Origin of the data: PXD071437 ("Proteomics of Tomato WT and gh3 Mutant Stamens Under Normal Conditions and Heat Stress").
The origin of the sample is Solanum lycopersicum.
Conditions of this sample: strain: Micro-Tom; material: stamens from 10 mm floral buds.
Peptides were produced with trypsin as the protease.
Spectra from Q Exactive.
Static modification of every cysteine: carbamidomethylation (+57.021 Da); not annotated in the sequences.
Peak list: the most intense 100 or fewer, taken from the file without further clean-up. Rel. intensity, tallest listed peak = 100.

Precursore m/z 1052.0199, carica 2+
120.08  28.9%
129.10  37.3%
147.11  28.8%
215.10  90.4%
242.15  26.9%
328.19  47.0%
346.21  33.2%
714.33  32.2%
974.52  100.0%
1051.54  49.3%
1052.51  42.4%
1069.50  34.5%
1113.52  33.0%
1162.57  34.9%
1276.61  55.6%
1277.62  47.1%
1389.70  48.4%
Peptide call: DVIEQELNGMSVEEAIQAK (prob. 0.90)
Elemental formula: C88H147N23O34S
Calculated mass: 2102.0201 Da
Precursor mass error: +2.4 ppm
Explained intensity: 69%
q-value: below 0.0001
From protein: Lipoxygenase (LOC101263024, A0A3Q7GDK8)
Taxon: Solanum lycopersicum
Identified fragments: 974.52 (y9), 215.10 (b2), 1276.61 (y12), 1389.70 (y13), 328.19 (b3), 129.10 (y1-18), 1162.57 (y11), 346.21 (y3), 714.33 (b6), 147.11 (y1), 242.15 (internal-IQ)